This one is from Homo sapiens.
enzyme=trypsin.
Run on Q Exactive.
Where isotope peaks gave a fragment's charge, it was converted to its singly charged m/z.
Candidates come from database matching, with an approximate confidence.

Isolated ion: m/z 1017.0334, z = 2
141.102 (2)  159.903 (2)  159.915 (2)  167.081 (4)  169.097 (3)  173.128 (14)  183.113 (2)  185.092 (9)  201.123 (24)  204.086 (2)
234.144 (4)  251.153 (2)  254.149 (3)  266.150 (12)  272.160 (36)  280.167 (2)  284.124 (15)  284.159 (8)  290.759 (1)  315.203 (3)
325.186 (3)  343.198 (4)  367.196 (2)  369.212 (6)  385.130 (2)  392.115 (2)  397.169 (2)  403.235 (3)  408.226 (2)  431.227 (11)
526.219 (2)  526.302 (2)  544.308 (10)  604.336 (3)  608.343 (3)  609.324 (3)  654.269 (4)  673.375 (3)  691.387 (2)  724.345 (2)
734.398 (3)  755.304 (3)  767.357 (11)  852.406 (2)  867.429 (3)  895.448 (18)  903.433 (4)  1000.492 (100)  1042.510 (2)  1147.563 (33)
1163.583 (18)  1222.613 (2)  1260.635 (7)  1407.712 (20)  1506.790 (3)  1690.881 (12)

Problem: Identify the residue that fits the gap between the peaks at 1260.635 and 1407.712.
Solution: A residue mass of 147.068, that of phenylalanine (F), matches the observed gap of 147.077.

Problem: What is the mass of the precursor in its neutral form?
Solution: Neutral mass: 2032.052 Da; formula: (m/z − 1.00728) × 2.

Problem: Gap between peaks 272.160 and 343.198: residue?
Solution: Between the peaks lies a gap of 71.038, matching alanine (A), for which the residue mass is 71.037.

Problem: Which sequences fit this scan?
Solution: TVAAPSVFIFPPSDEQLKS
How sure: very strong, 99%

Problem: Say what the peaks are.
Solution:
  234.14 y2 +KS
  903.43 y8
  1000.49 y9 +P
  1147.56 y10 +F
  1260.64 y11 +I
  1407.71 y12 +F
  1506.79 y13 +V
  1690.88 y15 +PS
  201.12 b2 +TV
  272.16 b3 +A
  343.20 b4 +A
  183.11 b2-18
  254.15 b3-18
  325.19 b4-18
  608.34 b7-18
  173.13 a2
  315.20 a4
  141.10 int AP-28
  167.08 int PS-18
  169.10 int AP
  185.09 int PS
  266.15 int PSV-18
  284.16 int PSV
  397.17 int PPSD
  408.23 int FIF
  431.23 int PSVF
  544.31 int PSVFI
  654.27 int PPSDEQ

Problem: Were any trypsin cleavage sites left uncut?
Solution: 1 skipped, after K18.

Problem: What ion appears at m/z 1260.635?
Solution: m/z 1260.635: y11, the last 11 residues (IFPPSDEQLKS), charge 1+.

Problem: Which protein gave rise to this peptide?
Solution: Immunoglobulin kappa constant (IGKC, P01834), residues 2 to 20; the same sequence is also encoded elsewhere (other genes: 1).

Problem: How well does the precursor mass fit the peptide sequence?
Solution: The error is +0.3 ppm relative to the theoretical m/z of 1017.0331.